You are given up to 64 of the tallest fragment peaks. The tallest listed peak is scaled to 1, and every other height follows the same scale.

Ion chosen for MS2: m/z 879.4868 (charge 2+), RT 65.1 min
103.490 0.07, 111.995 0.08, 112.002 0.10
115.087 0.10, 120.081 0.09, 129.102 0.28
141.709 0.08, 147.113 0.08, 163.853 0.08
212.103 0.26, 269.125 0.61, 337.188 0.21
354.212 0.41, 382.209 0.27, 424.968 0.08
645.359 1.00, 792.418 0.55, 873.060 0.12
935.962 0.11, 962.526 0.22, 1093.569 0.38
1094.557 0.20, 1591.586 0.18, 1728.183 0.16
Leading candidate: IGIPNGIMGIFPSGGTVK
ID confidence: 0.90
Modifications: none
Formula: C80H132N20O22S
Calculated mass: 1756.9546 Da
Error: +2.5 ppm
Explained intensity: 65%
Order not shown by the fragments: I1-I7, G9-I10, P12-V17
Peak annotations: 120.081 is imm(F), 129.102 is y1-H2O, 147.113 is y1, 212.103 is PN internal, 269.125 is PNG internal, 382.209 is GIPN internal, 645.359 is y7, 792.418 is y8, 962.526 is y10, 1093.569 is y11

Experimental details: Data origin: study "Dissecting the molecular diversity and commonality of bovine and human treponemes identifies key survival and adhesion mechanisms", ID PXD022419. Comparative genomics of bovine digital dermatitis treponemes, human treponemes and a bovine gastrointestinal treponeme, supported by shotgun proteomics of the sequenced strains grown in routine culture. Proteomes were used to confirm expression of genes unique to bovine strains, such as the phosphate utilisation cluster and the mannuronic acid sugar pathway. The sample: organism: Treponema pedis; material: cell pellet. Digestion of the proteins employed trypsin. The data come from Q Exactive.